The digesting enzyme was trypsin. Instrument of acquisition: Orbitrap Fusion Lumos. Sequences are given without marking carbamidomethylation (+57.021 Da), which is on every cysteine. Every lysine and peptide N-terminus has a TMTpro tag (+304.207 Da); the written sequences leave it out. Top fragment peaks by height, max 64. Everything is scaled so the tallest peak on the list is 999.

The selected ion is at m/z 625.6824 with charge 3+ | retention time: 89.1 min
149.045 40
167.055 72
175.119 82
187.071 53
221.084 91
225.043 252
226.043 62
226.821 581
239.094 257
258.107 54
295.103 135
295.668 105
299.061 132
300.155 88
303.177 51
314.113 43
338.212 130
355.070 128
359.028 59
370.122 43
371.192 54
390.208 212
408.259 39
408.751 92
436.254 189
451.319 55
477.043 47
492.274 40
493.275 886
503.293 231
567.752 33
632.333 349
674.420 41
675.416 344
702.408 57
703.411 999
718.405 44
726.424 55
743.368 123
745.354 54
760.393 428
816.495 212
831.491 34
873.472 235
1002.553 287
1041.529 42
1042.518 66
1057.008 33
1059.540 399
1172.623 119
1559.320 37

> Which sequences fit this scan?
MGPILGELQELSQR
ID confidence: almost certain

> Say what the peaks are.
y1 +R (175.119), y2 +Q (303.177), y3 +S (390.208), y4 +L (503.293), y5 +E (632.333), y6 +Q (760.393), y7 +L (873.472), y9 +GE (1059.540), y10 +L (1172.623), b1 +M (436.254), b2 +G (493.275), b4 +PI (703.411), b5 +L (816.495), b7 +GE (1002.553), y6-NH3 (743.368), y9-H2O (1041.529), y9-NH3 (1042.518), a1 (408.259), a4 (675.416), internal GE (187.071), internal QE (258.107), internal LGE (300.155), internal ELQ (371.192)

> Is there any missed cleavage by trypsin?
Count: 0.